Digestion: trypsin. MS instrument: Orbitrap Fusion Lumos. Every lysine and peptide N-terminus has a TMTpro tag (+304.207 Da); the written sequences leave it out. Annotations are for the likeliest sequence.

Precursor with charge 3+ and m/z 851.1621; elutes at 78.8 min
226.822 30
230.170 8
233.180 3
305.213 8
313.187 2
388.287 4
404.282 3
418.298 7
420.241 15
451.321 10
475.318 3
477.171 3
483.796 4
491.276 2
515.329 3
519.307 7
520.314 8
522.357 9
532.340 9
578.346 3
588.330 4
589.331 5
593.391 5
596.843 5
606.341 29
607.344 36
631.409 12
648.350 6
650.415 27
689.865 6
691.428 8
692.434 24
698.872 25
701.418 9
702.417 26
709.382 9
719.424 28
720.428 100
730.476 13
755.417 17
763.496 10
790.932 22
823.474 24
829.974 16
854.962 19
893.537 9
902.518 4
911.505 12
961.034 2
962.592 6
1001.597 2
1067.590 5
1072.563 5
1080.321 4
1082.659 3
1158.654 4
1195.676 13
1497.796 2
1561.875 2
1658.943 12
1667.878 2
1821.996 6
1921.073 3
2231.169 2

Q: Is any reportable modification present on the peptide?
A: None to report.

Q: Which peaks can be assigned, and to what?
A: y12++ (829.97), b4 (730.48), b3 (631.41), y13++ (911.51), y12 (1658.94), b5 (893.54), b2 (532.34), tag ion (305.21), b1 (418.30), y13 (1822.00), y16++ (1067.59), y9 (1072.56), y4 (515.33), y14 (1921.07), y11 (1561.88), y14++ (961.03)

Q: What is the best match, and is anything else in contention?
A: INVVYPGKGEELEILNR - 99%